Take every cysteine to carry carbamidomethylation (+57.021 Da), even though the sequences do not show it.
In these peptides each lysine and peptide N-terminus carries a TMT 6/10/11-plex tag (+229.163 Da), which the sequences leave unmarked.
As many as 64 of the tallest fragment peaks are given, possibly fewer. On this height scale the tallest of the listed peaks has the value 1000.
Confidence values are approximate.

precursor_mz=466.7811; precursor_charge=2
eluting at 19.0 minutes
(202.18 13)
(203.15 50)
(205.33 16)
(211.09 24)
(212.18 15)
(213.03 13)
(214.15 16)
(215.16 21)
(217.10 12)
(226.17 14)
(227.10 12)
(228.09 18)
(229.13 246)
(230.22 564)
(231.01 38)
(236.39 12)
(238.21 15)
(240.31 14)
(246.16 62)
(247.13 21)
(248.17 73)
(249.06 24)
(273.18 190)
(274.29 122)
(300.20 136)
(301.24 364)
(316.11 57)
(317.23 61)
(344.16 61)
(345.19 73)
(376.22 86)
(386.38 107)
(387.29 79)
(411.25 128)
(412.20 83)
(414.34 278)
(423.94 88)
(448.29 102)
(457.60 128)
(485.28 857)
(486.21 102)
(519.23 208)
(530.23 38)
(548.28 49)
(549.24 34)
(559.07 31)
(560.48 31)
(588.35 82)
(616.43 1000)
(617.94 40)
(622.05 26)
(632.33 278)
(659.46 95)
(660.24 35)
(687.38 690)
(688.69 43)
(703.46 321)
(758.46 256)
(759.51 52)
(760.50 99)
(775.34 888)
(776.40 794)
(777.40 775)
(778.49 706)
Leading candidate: ALAMAAR, 99%
Modifications: only the fixed ones | Formula: C37[13C]4H74N11[15N]O10S | Monoisotopic mass: 931.5476 Da | Share of listed intensity explained: 48% | Cleavages seen: 6 of 6 | Protein match: Myosin-14 (Myh14, Q6URW6) | Residues: 1634-1640 | Species: Mus musculus | Neutral mass: 931.548 Da
Marked peaks: 616.43 -> b4; 485.28 -> b3; 687.38 -> b5; 301.24 -> b1; 414.34 -> b2; 632.33 -> y6; 758.46 -> b6; 229.13 -> y2-NH3; 519.23 -> y5; 273.18 -> a1; 300.20 -> y3-NH3; 457.60 -> parent-H2O^2; 386.38 -> a2; 448.29 -> y4; 486.21 -> b3 M+1; 659.46 -> a5; 588.35 -> a4; 246.16 -> y2; 317.23 -> y3; 759.51 -> b6 M+1

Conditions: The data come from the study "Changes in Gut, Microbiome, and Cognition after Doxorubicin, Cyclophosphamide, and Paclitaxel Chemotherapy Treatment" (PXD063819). Species: Mus musculus. Proteins were digested with trypsin. Mass spectrometer: Orbitrap Eclipse. Low-resolution MS/MS; allow 0.5 m/z on fragment masses.